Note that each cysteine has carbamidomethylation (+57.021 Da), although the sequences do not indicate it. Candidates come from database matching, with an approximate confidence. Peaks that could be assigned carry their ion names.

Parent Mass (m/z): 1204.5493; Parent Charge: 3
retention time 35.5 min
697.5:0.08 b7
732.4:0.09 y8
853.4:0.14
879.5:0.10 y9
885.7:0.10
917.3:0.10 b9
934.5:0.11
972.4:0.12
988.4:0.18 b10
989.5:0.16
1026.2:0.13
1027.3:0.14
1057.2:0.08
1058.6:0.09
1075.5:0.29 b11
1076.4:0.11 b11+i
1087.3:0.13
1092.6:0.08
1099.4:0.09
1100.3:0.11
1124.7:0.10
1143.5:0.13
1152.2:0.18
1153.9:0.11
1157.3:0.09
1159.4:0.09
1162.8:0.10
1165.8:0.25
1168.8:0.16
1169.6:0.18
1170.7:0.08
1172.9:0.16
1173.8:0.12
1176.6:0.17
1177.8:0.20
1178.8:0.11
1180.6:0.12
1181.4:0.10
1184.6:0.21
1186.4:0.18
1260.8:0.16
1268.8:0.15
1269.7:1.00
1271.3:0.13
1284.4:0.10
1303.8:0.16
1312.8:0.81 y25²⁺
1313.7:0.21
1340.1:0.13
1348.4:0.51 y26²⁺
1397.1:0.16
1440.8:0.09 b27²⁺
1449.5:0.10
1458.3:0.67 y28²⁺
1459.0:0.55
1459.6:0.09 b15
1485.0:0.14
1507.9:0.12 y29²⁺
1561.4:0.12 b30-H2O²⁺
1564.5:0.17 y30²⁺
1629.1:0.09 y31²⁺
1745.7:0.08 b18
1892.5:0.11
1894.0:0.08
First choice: AANVELVGYASPDN[Deamidated]GGTQYSNESM[Oxidation]IFFSGDAGAVR [likely, 75%]; else AANVELVGYASPDNGGTQYSN[Deamidated]ESM[Oxidation]IFFSGDAGAVR [unlikely, 10%]
Protein match: Microcompartment protein PduB (pduB, A0A0U3E083) | Residues: 198-232 | Species: Eubacterium limosum

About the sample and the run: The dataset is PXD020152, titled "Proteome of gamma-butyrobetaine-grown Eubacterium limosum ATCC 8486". Sample source (organism): Eubacterium limosum. Sample details: strain: ATCC 8486; genome: CP019962.1; material: cells; treatment: gamma-butyrobetaine as growth substrate; dose: 50 mM; medium: defined anaerobic low salt medium. Protease: trypsin. Acquisition instrument: Orbitrap Fusion. The fragment scans are low resolution (about ±0.5 m/z).